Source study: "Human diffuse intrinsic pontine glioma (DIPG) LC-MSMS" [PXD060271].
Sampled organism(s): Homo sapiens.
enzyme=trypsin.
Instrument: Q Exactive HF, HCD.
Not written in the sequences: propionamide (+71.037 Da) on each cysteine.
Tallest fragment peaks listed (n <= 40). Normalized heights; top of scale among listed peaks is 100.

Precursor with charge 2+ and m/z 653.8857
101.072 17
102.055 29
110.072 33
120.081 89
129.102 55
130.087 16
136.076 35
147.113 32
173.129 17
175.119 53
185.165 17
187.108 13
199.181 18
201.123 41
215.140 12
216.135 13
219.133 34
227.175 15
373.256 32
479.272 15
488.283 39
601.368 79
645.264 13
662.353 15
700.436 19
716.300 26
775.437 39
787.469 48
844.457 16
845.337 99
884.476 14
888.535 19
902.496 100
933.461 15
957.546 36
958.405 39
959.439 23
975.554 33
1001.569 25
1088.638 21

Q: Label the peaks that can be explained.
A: 120.081 immonium F, 201.123 y2-H2O, 216.135 b2, 219.133 y2, 479.272 b9-H2O^2+, 488.283 b9^2+, 601.368 b11^2+, 662.353 b6, 775.437 b7, 888.535 b8, 957.546 b9-H2O, 975.554 b9, 1088.638 b10

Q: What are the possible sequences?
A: SKFLDALISLLS
Posterior probability: 0.99

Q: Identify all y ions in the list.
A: y2.

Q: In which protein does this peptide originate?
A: Cell division control protein 45 homolog (CDC45, O75419), residues 555 to 566.

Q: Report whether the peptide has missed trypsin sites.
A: The chain stayed uncut after K2, which makes 1.

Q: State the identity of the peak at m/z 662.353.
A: You are looking at b6 at m/z 662.353, which corresponds to the first 6 residues (SKFLDA), charge 1+.